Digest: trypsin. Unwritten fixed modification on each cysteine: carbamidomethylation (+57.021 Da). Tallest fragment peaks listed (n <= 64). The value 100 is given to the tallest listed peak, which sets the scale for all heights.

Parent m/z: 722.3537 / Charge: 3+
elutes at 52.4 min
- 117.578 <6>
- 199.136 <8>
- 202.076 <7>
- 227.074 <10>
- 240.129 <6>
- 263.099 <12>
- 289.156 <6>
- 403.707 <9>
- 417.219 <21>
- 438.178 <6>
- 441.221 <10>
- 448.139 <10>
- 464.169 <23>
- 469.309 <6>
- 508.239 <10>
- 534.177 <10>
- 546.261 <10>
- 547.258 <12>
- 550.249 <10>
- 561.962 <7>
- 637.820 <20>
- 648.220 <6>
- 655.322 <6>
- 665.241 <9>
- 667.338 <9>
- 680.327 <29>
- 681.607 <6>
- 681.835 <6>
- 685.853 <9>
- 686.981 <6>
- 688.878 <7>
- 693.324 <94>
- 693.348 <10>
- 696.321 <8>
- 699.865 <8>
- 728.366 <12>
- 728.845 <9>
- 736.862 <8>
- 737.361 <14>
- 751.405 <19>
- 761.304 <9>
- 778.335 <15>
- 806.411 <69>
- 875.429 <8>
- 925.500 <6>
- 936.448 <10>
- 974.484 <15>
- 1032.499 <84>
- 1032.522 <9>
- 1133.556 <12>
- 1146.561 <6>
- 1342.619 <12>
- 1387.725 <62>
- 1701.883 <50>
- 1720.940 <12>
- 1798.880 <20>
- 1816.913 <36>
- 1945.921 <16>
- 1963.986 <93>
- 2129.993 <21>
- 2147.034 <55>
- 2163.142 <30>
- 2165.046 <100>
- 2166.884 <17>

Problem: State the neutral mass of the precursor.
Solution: 2164.039 Da, where the mass equals 3 times (m/z − 1.00728).

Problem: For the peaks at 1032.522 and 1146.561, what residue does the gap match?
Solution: gap=114.039; residue=asparagine (N); residue mass=114.043

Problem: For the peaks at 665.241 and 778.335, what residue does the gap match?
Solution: Observed difference: 113.094. Matching residue: leucine or isoleucine (L/I). Residue mass: 113.084.

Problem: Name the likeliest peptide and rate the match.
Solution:
* SNFDSNIIKNPEIFEQNR, very strong, 99%

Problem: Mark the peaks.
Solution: internal FD at 263.099; y2 at 289.156; y6++ at 403.707; y3 at 417.219; b4 at 464.169; internal NIIK at 469.309; y8-NH3++ at 508.239; b5-NH3 at 534.177; y4 at 546.261; y10++ at 637.820; b6-NH3 at 648.220; b6 at 665.241; b12++ at 680.327; y11-NH3++ at 685.853; y5 at 693.324; y17+++ at 693.348; b13-NH3++ at 728.366; b13++ at 736.862; b13++ isotope at 737.361; b7-NH3 at 761.304; b7 at 778.335; y6 at 806.411; y8 at 1032.522; b10 at 1133.556; y9 at 1146.561; b12-NH3 at 1342.619; y11 at 1387.725; y14 at 1701.883; y15-H2O at 1798.880; y15 at 1816.913; y16 at 1963.986; parent at 2165.046